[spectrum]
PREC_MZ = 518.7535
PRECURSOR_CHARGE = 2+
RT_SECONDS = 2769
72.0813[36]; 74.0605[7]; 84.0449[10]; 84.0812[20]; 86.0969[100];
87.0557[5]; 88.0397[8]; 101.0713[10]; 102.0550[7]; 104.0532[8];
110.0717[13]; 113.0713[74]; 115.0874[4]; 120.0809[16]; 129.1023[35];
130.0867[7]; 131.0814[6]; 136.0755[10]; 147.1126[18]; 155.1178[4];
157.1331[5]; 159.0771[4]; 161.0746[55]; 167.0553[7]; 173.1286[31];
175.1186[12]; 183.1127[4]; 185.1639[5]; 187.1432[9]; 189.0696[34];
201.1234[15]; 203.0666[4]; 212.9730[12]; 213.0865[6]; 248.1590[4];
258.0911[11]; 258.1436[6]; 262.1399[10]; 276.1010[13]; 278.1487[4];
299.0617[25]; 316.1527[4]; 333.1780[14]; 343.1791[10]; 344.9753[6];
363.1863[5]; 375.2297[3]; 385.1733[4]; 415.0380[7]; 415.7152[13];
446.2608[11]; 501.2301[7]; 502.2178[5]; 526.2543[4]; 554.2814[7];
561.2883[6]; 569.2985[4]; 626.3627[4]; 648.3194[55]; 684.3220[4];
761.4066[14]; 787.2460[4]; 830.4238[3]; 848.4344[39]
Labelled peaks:
147.1126 → y1 +K
262.1399 → y2 +D
333.1780 → y3 +A
446.2608 → y4 +L
561.2883 → y5 +D
648.3194 → y6 +S
761.4066 → y7 +I
848.4344 → y8 +S
189.0696 → b2 +GM
276.1010 → b3 +S
129.1023 → y1-H2O
130.0867 → y1-NH3
316.1527 → y3-NH3
830.4238 → y8-H2O
415.7152 → y8-H2O++
258.0911 → b3-H2O
161.0746 → a2
173.1286 → internal-SI-CO
183.1127 → internal-SI-H2O
201.1234 → internal-SI
203.0666 → internal-SD
84.0812 → Imm-K-NH3
86.0969 → Imm-L/I
88.0397 → Imm-D
104.0532 → Imm-M
Top hit: GMSISDLADK (confident)
Modifications: none | Calculated mass: 1035.4907 Da | Error: +1.7 ppm | Share of listed intensity explained: 59% | Cleavages seen: 8 of 9 | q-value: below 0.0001 | Taxon: Bos taurus | Residues the ladder does not order: G1-M2

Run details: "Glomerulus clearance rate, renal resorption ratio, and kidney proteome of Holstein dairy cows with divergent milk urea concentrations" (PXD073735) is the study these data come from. The biological source of the sample is Bos taurus. Conditions of this sample: strain: German Holstein; material: kidney cortex and medulla; medium: total mixed ration, 15% crude protein. Digestion enzyme: trypsin. MS/MS acquired on Q Exactive HF.